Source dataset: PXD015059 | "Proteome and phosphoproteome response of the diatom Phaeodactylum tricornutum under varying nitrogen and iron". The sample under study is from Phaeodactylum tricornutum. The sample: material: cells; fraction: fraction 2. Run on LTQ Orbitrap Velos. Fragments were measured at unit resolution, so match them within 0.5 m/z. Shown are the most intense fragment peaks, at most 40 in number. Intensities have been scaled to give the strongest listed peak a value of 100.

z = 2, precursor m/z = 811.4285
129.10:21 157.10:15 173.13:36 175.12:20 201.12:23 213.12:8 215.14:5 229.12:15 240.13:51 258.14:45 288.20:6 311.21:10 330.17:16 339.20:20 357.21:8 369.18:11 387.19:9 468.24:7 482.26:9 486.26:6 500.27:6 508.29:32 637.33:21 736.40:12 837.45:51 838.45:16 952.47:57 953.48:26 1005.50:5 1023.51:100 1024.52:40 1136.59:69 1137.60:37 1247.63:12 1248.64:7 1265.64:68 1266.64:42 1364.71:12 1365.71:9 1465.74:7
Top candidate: [iTRAQ8plex]-T[Phospho]LLWS[Phospho]GIVIR [99%]
PTMs: an iTRAQ 8-plex tag on the N-terminus, phosphorylation on T1 and phosphorylation on S5
Backbone bonds with an ion: 6 of 9
Measured neutral mass: 1620.842 Da
Identified fragments: y1-18 (157.10), y1 (175.12), y2 (288.20), y3-18 (369.18), y3 (387.19), y4-18 (482.26), b1 (486.26), y4 (500.27), y8-18 (1005.50), y8 (1023.51), y8 isotope (1024.52), y9 (1136.59), y9 isotope (1137.60)